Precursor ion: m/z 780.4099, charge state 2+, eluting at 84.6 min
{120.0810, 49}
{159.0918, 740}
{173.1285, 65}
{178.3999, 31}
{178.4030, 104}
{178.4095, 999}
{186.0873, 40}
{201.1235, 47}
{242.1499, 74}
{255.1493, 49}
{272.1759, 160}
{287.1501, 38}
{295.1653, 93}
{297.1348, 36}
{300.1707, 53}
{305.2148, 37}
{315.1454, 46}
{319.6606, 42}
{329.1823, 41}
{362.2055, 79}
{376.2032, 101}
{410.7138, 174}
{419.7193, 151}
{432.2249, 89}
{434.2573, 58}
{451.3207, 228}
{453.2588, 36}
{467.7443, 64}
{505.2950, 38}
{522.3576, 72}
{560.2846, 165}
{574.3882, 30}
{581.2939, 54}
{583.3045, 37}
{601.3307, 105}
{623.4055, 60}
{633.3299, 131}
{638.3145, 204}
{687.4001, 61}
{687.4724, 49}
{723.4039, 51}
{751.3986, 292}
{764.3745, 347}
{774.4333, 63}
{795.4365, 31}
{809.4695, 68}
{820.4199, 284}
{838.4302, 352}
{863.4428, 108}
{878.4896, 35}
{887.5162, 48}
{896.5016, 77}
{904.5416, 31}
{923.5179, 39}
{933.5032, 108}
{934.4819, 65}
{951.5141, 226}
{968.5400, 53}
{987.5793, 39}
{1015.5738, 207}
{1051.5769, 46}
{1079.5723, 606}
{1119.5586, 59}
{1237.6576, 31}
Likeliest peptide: (tmtpro)-EM(ox)GLSLQWLY [99%]
Modifications: a TMTpro tag on the N-terminus and oxidation on M2
Precursor error: +1.7 ppm
Bonds covered: 8 of 9
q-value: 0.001
Species: Homo sapiens
Cleavage: one end was not made by the enzyme
Ion assignments: 295.1653 y2, 434.2573 b1, 581.2939 b2, 638.3145 b3, 751.3986 b4, 838.4302 b5, 951.5141 b6, 1079.5723 b7, 687.4001 b4-CH4SO, 774.4333 b5-CH4SO, 820.4199 b5-H2O, 887.5162 b6-CH4SO, 933.5032 b6-H2O, 1015.5738 b7-CH4SO, 723.4039 a4, 923.5179 a6, 1051.5769 a7, 329.1823 int. SLQ, 159.0918 imm(W), 305.2148 intact tag

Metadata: Sample source (organism): Homo sapiens. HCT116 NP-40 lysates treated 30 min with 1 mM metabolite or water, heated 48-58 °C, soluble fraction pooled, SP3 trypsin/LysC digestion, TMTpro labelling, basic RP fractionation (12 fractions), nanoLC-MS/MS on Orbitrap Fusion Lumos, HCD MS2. Experimental condition: strain: HCT116; material: cell lysate; extract: soluble fraction after 48-58 °C heat gradient; multiplexed treatments: water control, O-acetyl-ADP-ribose, ADP-ribose, nicotinamide, NAD, AMP (1 mM each). The proteins were cleaved with trypsin. For these measurements the instrument was Orbitrap Fusion Lumos and fragmentation was done by HCD.